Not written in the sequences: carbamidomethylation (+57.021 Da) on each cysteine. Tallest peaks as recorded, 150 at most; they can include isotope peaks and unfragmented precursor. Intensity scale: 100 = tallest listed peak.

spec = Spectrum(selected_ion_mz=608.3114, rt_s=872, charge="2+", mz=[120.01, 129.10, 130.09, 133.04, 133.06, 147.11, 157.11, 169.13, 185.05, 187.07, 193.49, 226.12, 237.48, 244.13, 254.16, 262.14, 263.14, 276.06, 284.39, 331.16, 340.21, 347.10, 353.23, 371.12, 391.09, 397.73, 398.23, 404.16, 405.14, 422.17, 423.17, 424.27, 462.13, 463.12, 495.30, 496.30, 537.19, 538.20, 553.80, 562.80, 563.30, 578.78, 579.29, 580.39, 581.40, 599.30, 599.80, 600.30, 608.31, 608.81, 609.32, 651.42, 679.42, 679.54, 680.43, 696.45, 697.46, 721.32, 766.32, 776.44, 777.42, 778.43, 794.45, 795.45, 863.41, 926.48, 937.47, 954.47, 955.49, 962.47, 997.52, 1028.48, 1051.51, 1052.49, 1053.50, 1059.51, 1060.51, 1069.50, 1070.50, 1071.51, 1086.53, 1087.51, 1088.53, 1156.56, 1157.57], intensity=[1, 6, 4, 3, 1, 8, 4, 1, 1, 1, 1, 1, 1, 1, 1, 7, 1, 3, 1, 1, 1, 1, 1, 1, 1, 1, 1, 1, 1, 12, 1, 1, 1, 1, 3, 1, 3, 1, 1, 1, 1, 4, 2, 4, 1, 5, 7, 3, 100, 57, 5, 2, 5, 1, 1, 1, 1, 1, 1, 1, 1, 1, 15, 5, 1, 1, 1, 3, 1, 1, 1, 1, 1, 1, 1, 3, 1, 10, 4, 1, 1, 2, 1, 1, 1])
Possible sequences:
- RPVAAIADCDK [99%]
Mods: only the fixed ones
Error: +0.4 ppm
Intensity explained: 88%
Bonds covered: 9 of 10
Protein's organism: Caenorhabditis elegans
Precursor neutral mass: 1214.608 Da
Order not shown by the fragments: I6-A7
Labelled peaks: parent^2+ at 608.31, parent^2+ isotope at 608.81, b8 at 794.45, y3 at 422.17, b10 at 1069.50, y1 at 147.11, parent-NH3^2+ at 599.80, y2 at 262.14, y1-H2O at 129.10, parent-H2O^2+ at 599.30, b8 isotope at 795.45, b7 at 679.42, b10 isotope at 1070.50, y1-NH3 at 130.09, parent-NH3^2+ isotope at 600.30, y10 at 1059.51, int DC at 276.06, b9 at 954.47, y4 at 537.19, Imm-C(cam) at 133.04, b5 at 495.30, a7 at 651.42, b8-NH3 at 777.42, int ADCD at 462.13, y3-H2O at 404.16, b7 isotope at 680.43, y3 isotope at 423.17, y3-NH3 at 405.14, y10 isotope at 1060.51, y2-H2O at 244.13, int ADC at 347.10, b3 at 353.23, b4 at 424.27, int DCD at 391.09, b10-NH3 at 1052.49, y6 at 721.32, int AD at 187.07, y9 at 962.47, b8-H2O at 776.44, b8-NH3 isotope at 778.43, b10-H2O at 1051.51, y2 isotope at 263.14, b10 2nd isotope at 1071.51, b2 at 254.16, b5 isotope at 496.30, b7^2+ at 340.21, b8^2+ at 397.73, y4 isotope at 538.20, b9-NH3 at 937.47

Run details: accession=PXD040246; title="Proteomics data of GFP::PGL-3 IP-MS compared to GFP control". Species: Caenorhabditis elegans. The sample: material: embryos; treatment: heat stress (26 °C); extract: GFP-Trap immunoprecipitation. Proteolysis: trypsin. Instrument: Orbitrap Exploris 480; fragmentation: HCD.